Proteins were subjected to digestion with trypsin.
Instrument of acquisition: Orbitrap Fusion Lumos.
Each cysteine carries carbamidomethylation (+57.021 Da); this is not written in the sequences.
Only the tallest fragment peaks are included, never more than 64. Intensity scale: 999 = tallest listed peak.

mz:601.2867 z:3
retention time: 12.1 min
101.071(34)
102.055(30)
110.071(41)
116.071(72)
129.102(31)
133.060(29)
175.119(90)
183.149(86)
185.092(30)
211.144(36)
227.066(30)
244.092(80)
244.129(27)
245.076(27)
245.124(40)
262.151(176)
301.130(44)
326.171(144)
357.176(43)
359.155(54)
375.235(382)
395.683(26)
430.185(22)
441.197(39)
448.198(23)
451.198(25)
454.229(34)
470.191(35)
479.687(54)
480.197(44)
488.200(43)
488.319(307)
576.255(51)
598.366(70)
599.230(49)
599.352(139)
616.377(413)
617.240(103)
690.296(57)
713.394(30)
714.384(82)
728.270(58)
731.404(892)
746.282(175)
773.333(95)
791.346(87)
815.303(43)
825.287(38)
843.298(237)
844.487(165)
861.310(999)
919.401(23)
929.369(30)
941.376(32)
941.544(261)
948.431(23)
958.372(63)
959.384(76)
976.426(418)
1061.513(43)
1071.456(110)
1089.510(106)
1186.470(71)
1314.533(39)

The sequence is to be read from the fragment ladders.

Precursor record: m/z 601.2867 | charge 3+ | neutral mass 1800.838 Da.

For the y series, read from the C-terminus and start from water plus a proton (19.018):
y1 175.119: +156.101 = R
y2 262.151: +87.032 = S
y3 375.235: +113.084 = L/I
y4 488.319: +113.084 = L/I
y5 616.377: +128.058 = Q
y6 731.404: +115.027 = D
y7 844.487: +113.083 = L/I
y8 941.544: +97.057 = P
The whole peptide (MH+) lies 860.30 above the last y ion, matching a stretch that the mass alone does not identify

From the N-terminus, the b series, with one proton (1.007) as its origin:
b2 244.129: +243.122 = a mass that would fit D + K, or R + S
b3 359.155: +115.026 = D
b4 488.200: +129.045 = E
b5 617.240: +129.040 = E
b6 746.282: +129.042 = E
b7 861.310: +115.028 = D
b8 958.372: +97.062 = P
b9 1071.456: +113.084 = L/I
b10 1186.470: +115.014 = D
b11 1314.533: +128.063 = Q

What the steps support is [gap 243.122]DEEEDPLDQLLSR; they leave the rest open. L = Leu or Ile.

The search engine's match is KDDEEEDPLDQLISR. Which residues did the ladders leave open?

Gap 243.122 -> KD (243.122)
Total: 1800.838 Da calculated, 1800.838 Da from the precursor.

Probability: 99%
Matched peaks: Q immonium at 101.071, E immonium at 102.055, y1 at 175.119, int(PL-28) at 183.149, int(PL) at 211.144, int(DE-18) at 227.066, int(DQ) at 244.092, b2 at 244.129, int(DE) at 245.076, y2-17 at 245.124, y2 at 262.151, int(DPL) at 326.171, int(LDQ) at 357.176, b3 at 359.155, y3 at 375.235, int(DPLD) at 441.197, int(PLDQ) at 454.229, b4-18 at 470.191, b8^2 at 479.687, b4 at 488.200, y4 at 488.319, y5-18 at 598.366, b5-18 at 599.230, y5-17 at 599.352, y5 at 616.377, b5 at 617.240, y6-18 at 713.394, y6-17 at 714.384, b6-18 at 728.270, y6 at 731.404, b6 at 746.282, b7-18 at 843.298, y7 at 844.487, b7 at 861.310, y8 at 941.544, b8 at 958.372, b9 at 1071.456, b10 at 1186.470, b11 at 1314.533